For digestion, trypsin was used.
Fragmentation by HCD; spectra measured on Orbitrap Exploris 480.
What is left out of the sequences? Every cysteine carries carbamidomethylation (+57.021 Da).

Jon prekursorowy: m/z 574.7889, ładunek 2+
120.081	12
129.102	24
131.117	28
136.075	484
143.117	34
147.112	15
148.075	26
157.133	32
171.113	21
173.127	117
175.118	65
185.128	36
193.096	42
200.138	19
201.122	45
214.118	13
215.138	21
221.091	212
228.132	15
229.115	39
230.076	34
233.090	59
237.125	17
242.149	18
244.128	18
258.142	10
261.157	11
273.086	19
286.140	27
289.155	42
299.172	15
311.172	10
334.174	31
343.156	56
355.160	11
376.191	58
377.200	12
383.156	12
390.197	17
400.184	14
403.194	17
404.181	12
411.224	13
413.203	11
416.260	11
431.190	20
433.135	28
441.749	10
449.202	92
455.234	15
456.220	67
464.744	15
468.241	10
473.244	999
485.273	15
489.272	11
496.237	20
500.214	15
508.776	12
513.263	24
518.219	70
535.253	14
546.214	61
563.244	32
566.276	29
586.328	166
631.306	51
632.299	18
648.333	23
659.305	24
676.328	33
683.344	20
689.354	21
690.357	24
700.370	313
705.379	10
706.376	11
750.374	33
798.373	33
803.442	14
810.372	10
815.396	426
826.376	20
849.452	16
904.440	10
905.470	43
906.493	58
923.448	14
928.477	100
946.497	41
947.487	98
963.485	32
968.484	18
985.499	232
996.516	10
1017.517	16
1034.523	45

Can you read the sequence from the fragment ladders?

Precursor: m/z 574.7889; charge: 2+; neutral mass: 1147.563 Da.

y series (read from the C-terminus; start 19.018, water plus a proton):
y1 175.118: +156.100 = R
y3 376.191: +201.073 = a gap, perhaps N + S
y4 473.244: +97.053 = P
y5 586.328: +113.084 = L/I
y6 700.370: +114.042 = N
y7 815.396: +115.026 = D
y8 928.477: +113.081 = L/I
y9 985.499: +57.022 = G
From the last y ion to the whole peptide (MH+): 163.07 = Y

b ions read from the N-terminal end; the starting point is a proton (1.007):
b2 221.091: +220.084 = a gap, perhaps G + Y
b3 334.174: +113.083 = L/I
b4 449.202: +115.028 = D
b5 563.244: +114.042 = N
b6 676.328: +113.084 = L/I

Together the steps give YGLDNLP<201.073>R, with each open stretch written as its mass. Read L as L or I.

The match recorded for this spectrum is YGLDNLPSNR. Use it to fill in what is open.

SN weighs 201.075, for the gap of 201.073.
Its calculated mass is 1147.562 Da, and the precursor gives 1147.563.

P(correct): 0.99
Fragment ions: 473.244 (y4) | 136.075 (immonium Y) | 815.396 (y7) | 700.370 (y6) | 985.499 (y9) | 221.091 (b2) | 586.328 (y5) | 928.477 (y8) | 449.202 (b4) | 456.220 (y4-NH3) | 175.118 (y1) | 546.214 (b5-NH3) | 376.191 (y3) | 343.156 (int. LDN) | 201.122 (int. LD-CO) | 193.096 (a2) | 229.115 (int. LD) | 230.076 (int. DN) | 143.117 (int. GL-CO) | 798.373 (y7-NH3) | 676.328 (b6) | 563.244 (b5) | 334.174 (b3) | 566.276 (p-NH3++) | 286.140 (int. GLD) | 659.305 (b6-NH3) | 648.333 (a6) | 171.113 (int. GL) | 431.190 (b4-H2O) | 683.344 (y6-NH3) | 200.138 (int. NL-CO) | 228.132 (int. NL) | 455.234 (y4-H2O) | 464.744 (y8++)